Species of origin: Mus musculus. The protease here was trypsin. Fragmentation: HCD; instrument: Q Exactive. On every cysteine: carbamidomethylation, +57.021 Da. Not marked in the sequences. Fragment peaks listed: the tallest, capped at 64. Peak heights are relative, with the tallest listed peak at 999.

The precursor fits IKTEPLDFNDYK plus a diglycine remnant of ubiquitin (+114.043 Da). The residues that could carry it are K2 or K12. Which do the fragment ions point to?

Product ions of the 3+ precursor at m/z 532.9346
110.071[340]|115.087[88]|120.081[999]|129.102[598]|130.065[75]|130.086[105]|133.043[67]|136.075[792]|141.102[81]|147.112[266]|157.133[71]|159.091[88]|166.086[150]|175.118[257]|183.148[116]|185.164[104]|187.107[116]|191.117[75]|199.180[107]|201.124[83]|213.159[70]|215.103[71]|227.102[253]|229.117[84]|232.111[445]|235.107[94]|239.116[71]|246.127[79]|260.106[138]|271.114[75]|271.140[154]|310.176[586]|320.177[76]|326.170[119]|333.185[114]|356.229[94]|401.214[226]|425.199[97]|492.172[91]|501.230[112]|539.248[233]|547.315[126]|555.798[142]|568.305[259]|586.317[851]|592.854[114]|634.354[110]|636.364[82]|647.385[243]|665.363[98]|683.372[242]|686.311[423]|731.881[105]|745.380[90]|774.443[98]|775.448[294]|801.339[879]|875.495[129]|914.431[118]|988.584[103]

What is seen for y2 at 310.176, b4 at 586.317 and y6 at 801.339 fits K2 and does not fit K12. Site: K2. Peptide: IK[+114.0429]TEPLDFNDYK.

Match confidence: 99%
Fragment assignments: 147.112 -> y1; 310.176 -> y2; 425.199 -> y3; 539.248 -> y4; 686.311 -> y5; 801.339 -> y6; 914.431 -> y7; 356.229 -> b2; 586.317 -> b4; 683.372 -> b5; 129.102 -> y1-H2O; 130.086 -> y1-NH3; 568.305 -> b4-H2O; 665.363 -> b5-H2O; 333.185 -> b5-H2O²⁺; 201.124 -> int LD-CO; 227.102 -> int EP; 229.117 -> int LD; 326.170 -> int PLD; 492.172 -> int DFND; 120.081 -> imm. F; 136.075 -> imm. Y